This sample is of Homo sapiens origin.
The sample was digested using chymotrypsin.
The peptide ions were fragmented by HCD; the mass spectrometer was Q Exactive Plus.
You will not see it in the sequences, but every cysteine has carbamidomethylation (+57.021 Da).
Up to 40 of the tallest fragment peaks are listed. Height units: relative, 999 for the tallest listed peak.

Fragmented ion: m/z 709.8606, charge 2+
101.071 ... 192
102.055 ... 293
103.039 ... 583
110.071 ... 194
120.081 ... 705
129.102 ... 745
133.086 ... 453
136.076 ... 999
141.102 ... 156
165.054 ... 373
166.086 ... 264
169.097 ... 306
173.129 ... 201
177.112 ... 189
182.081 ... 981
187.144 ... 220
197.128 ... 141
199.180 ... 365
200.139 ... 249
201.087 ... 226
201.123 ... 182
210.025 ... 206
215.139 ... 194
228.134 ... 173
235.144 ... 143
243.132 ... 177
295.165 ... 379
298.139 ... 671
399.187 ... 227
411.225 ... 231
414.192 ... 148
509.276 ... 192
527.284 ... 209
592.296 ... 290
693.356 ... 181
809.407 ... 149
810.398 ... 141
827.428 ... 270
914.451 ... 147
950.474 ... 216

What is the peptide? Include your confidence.
EAVNIAQTPAELY [99%]

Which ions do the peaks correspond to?
y_1 = 182.081, y_2 = 295.165, y_5 = 592.296, y_6 = 693.356, b_2 = 201.087, b_4 = 414.192, b_5 = 527.284, b_8 = 827.428, b_5-H2O = 509.276, b_8-H2O = 809.407, b_8-NH3 = 810.398, a_1 = 102.055, internal PAE = 298.139, internal TPAE = 399.187, internal PAEL = 411.225, imm(Q) = 101.071, imm(Y) = 136.076

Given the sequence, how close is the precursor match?
Theoretical m/z 709.8617; mass error -1.6 ppm.

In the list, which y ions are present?
y1, y2, y5 and y6.